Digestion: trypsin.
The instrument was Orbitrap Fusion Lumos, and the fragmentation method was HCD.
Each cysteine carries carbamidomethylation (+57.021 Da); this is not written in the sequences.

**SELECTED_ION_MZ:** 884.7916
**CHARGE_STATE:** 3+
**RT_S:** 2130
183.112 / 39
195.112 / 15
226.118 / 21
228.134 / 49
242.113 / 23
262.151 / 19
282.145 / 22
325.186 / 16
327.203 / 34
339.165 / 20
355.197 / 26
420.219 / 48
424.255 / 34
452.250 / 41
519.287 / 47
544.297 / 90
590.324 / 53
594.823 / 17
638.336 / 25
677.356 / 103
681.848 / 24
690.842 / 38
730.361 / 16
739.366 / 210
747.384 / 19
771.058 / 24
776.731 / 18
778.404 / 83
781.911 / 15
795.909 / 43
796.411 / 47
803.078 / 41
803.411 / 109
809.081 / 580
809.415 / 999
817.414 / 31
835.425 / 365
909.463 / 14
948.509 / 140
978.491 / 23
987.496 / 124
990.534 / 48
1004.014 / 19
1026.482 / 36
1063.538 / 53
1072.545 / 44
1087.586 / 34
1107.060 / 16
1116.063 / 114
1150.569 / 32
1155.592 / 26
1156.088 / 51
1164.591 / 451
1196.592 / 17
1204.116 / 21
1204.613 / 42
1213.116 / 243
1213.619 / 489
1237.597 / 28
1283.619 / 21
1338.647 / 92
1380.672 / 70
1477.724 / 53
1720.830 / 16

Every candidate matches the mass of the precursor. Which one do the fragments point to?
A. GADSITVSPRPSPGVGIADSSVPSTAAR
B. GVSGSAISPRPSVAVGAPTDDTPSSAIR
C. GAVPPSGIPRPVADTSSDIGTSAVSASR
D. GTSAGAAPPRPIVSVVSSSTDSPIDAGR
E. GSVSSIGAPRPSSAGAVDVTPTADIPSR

(C)
How many b and y ions match? 2 for A, 0 for B, 21 for C, 3 for D and 1 for E.

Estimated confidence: secure
Interpreted peaks:
809.415: y_25+++ isotope
809.081: y_25+++
1213.619: y_25++ isotope
1164.591: y_24++
835.425: y_9
1213.116: y_25++
948.509: y_10
987.496: y_20++
1116.063: y_23++
677.356: y_7
1338.647: y_14
778.404: y_8
1063.538: y_11
590.324: y_6
1156.088: y_24-NH3++
228.134: b_3
420.219: y_4
519.287: y_5
1072.545: y_22++
1204.613: y_25-NH3++
452.250: PPSGI internal
1150.569: y_12
817.414: y_9-H2O
1237.597: y_13
1155.592: y_24-H2O++
355.197: PSGI internal
978.491: y_20-H2O++
242.113: PSG internal
282.145: PPS internal
1204.116: y_25-H2O++
339.165: PPSG internal
262.151: y_2
1107.060: y_23-H2O++
325.186: b_4
1720.830: y_18
195.112: PP internal
909.463: b_19++